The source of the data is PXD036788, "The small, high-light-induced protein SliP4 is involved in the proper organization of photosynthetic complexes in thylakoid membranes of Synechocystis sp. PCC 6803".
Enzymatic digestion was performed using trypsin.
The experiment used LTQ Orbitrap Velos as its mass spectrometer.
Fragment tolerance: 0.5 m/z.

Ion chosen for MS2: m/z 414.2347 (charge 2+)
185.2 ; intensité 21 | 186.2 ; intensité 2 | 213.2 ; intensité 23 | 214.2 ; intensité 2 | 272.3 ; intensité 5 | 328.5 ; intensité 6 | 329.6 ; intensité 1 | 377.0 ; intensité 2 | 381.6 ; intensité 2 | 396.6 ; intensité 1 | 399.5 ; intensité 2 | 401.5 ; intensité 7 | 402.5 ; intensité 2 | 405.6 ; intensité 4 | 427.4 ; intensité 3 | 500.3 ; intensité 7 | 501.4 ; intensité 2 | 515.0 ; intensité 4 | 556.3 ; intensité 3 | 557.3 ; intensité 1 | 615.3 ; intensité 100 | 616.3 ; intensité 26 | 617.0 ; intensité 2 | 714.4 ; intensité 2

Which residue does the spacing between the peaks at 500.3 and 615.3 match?
Peak-to-peak difference 115.0; matches aspartate (D), residue mass 115.0.

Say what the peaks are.
y2 +PR: 272.3
y3 +E: 401.5
y4 +V: 500.3
y5 +D: 615.3
b2 +LV: 213.2
b4 +DV: 427.4
b5 +E: 556.3
a2: 185.2
y3+i: 402.5
y4+i: 501.4
b5+i: 557.3
y5+i: 616.3

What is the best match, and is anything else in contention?
LVDVEPR (99%)

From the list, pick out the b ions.
b2, b4 and b5.